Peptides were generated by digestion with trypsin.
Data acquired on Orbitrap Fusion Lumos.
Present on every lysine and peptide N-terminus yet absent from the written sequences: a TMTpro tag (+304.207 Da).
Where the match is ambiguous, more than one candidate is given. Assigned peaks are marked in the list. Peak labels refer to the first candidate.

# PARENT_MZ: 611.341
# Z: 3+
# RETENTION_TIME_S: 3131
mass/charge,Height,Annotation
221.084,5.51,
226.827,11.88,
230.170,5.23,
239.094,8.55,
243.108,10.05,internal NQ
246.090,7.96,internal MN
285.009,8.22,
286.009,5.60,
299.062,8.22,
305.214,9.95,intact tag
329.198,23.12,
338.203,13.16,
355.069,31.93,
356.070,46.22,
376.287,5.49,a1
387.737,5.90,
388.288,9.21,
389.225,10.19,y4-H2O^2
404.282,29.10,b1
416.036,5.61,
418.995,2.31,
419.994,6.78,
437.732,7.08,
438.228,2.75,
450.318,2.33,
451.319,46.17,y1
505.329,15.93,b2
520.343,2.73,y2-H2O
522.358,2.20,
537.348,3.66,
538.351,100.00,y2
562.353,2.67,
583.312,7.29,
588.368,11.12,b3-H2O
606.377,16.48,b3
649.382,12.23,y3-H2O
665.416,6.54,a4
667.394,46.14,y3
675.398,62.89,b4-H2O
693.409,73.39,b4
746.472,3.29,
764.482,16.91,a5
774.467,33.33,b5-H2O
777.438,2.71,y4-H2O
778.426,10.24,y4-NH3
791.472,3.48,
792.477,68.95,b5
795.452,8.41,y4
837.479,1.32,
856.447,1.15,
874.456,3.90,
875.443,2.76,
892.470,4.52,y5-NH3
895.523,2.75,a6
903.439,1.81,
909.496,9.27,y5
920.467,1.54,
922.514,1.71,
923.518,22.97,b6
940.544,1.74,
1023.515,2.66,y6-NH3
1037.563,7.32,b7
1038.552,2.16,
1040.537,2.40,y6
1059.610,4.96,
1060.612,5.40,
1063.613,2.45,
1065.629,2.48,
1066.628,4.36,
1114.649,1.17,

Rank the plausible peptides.
1. VTTSVMNQESK - 0.99

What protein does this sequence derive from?
Adenylate cyclase (cyaK, Q6MJX6), residues 432 to 442.

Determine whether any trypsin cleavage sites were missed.
No missed sites.